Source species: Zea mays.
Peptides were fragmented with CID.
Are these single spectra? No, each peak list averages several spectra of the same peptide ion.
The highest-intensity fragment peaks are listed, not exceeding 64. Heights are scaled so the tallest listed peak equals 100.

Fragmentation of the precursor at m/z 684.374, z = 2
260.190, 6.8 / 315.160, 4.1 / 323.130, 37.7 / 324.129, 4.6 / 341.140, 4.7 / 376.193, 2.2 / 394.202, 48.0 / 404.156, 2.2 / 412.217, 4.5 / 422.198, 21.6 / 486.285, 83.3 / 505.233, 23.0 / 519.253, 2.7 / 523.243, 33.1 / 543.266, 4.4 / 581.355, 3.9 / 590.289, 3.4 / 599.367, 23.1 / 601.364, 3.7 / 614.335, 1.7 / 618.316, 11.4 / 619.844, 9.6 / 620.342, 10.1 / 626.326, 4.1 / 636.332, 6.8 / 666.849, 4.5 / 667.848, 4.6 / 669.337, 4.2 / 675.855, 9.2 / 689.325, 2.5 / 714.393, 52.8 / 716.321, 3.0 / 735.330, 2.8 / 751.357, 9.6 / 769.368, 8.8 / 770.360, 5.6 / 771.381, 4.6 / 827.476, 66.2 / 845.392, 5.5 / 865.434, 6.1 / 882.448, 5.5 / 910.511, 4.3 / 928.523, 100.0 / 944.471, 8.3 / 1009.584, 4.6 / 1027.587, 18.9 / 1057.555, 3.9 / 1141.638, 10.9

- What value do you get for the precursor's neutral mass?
  Result 1366.733 Da; calc: (m/z − 1.00728) × 2.

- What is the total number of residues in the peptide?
  12 residues long.

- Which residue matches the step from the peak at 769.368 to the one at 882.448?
  The gap is 113.080, which matches leucine or isoleucine (L/I), residue mass 113.084.

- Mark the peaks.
  y2: 260.190
internal NVT: 315.160
b3-H2O: 323.130
b3-H2O iso1: 324.129
b3: 341.140
internal PNVT: 412.217
b4-H2O: 422.198
y4: 486.285
b5-H2O: 523.243
y5-H2O: 581.355
y5: 599.367
y11++: 619.844
y11++ iso1: 620.342
b6-H2O: 636.332
parent-NH3++: 675.855
y6: 714.393
b7-H2O: 751.357
b7: 769.368
b7 iso1: 770.360
y7: 827.476
b8: 882.448
y8-H2O: 910.511
y8: 928.523
y9-H2O: 1009.584
y9: 1027.587
y10: 1141.638

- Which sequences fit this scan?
  EPNVTLDIPELK
Est. probability: 0.99
Competing matches: -

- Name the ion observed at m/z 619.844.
  m/z 619.844 is due to y11++, that is, the last 11 residues (PNVTLDIPELK), charge 2+.

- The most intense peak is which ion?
  Identity of m/z 928.523: y8 - the last 8 residues (TLDIPELK), charge 1+.

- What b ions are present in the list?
  b3, b7 and b8.

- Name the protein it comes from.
  Flap endonuclease 1 (FEN1, B4FHY0), residues 286 to 297.